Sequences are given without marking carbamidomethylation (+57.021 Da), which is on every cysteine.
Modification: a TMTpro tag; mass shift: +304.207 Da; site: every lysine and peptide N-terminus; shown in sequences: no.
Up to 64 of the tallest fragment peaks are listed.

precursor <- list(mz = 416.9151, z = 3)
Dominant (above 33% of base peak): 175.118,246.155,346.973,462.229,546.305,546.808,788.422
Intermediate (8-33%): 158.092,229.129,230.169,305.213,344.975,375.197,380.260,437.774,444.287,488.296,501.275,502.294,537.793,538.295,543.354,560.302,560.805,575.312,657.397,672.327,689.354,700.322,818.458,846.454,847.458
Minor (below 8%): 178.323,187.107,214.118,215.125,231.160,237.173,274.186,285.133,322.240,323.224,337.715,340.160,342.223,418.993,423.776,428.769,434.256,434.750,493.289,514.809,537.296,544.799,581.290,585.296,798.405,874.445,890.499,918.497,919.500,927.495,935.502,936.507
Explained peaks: 175.118 [y1], 246.155 [y2], 375.197 [y3], 462.229 [y4], 575.312 [y5], 689.354 [y6], 788.422 [y7], 231.160 [b1++], 337.715 [b3++], 437.774 [b5++], 502.294 [b6++], 158.092 [y1-NH3], 229.129 [y2-NH3], 672.327 [y6-NH3], 543.354 [b2-NH3], 657.397 [b3-NH3], 428.769 [b5-H2O++], 493.289 [b6-H2O++], 214.118 [int(VN)], 305.213 [cleaved tag]
Proposed sequence: RVNLSEAR
Certainty: very strong, 99%
Lower-ranked matches: none
PTMs: only the fixed ones
Elemental formula: C46[13C]7H94N16[15N]2O16
Monoisotopic mass: 1247.7271 Da
Error: -2.9 ppm
Cleavages seen: 7 of 7
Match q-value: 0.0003
Source protein: Paired mesoderm homeobox protein 2 (PRRX2, Q99811)
Protein positions: 140-147
Taxon: Homo sapiens
Precursor neutral mass: 1247.723 Da

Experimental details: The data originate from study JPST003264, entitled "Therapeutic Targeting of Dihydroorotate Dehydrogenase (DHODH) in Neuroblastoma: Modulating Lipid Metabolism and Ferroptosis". The sample material stems from Homo sapiens. The study tests whether the multi-kinase inhibitor Regorafenib acts through DHODH inhibition in neuroblastoma. Proteomes of SK-N-BE(2)C cells treated with Regorafenib or DMSO were compared with DHODH shRNA knockdown and LacZ control cells, three biological replicates each. All samples were multiplexed in one TMTpro 18-plex set and fractionated. Sample details: strain: SK-N-BE(2)C; material: cells; medium: DMEM with 10% fetal bovine serum; mixed conditions: Regorafenib vs DMSO vehicle, DHODH shRNA knockdown vs LacZ control; fraction: fraction 7. The peptides come from proteins digested with trypsin. Fragmentation by HCD; spectra measured on Orbitrap Fusion Lumos.